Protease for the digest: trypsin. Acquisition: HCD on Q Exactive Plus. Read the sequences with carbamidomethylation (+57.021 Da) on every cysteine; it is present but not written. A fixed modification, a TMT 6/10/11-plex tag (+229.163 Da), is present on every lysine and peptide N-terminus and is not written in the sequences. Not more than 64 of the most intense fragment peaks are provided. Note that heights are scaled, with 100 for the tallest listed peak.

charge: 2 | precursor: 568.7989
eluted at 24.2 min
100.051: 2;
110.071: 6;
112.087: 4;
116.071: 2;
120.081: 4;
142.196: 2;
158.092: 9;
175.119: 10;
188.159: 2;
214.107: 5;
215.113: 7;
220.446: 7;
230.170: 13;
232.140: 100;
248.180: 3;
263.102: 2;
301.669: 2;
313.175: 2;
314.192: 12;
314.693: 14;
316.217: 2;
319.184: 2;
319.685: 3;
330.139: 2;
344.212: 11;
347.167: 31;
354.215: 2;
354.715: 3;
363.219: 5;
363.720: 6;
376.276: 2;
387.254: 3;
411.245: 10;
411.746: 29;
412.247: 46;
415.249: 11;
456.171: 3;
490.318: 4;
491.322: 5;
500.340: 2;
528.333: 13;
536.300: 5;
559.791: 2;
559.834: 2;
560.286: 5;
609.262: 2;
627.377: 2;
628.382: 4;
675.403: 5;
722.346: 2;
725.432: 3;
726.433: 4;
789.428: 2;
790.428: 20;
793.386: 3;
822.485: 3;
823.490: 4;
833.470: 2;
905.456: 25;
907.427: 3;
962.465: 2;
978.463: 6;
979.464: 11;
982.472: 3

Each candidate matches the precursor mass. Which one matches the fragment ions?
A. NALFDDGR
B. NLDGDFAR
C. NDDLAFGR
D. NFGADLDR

Candidate A.

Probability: 0.99
Peaks accounted for:
232.140 y2+
347.167 y3+
905.456 b6+
790.428 b5+
528.333 b3+
230.170 tag ion
415.249 b2+
344.212 b1+
175.119 y1+
158.092 y1-NH3+
215.113 y2-NH3+
675.403 b4+
560.286 p-NH3++
112.087 imm R-NH3
120.081 imm F
387.254 a2+
793.386 y7+
722.346 y6+
559.791 p-H2O++
316.217 a1+
330.139 y3-NH3+
500.340 a3+
609.262 y5+
263.102 internal-FD